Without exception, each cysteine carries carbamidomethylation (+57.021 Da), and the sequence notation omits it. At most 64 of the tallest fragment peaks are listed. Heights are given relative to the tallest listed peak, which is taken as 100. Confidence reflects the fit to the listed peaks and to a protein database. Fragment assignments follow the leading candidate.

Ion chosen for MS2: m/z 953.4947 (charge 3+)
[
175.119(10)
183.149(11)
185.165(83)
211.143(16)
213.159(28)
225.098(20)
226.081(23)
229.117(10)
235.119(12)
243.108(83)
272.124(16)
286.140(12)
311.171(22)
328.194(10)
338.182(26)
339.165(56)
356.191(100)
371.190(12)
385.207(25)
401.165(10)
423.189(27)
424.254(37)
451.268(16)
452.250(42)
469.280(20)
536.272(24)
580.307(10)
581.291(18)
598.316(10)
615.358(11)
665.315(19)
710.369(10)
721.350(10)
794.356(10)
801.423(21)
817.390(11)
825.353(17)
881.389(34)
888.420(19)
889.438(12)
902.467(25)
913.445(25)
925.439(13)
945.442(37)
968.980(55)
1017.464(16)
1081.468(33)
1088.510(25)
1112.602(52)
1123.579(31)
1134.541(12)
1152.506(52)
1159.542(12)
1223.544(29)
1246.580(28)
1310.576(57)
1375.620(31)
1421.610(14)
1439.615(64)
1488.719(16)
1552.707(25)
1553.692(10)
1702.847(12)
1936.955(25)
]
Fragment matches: y1 175.119, a2 185.165, b2 213.159, int(GDV) 272.124, int(IGD) 286.140, int(GEAL) 371.190, b4 385.207, int(GDVE) 401.165, y5 615.358, b7 710.369, y7 801.423, y8 902.467, b17-H2O²⁺ 913.445, y17²⁺ 968.980, y10 1112.602, y20²⁺ 1123.579, y15 1702.847, y17 1936.955
Putative peptide: VIGDVEPLVPHGEFEQPLTGEALQQR (highly likely, 90%)
PTMs: none
Matched intensity: 28%
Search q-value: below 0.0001
Measured neutral mass: 2857.462 Da
Residues the ladder does not order: V1-I2, G3-D4, V5-E6, L8-V9, P10-H11, G12-Q16, P17-L18, G20-E21, A22-Q25

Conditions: The peptides result from digestion with trypsin. Fragmentation was carried out by HCD, with Q Exactive as the instrument.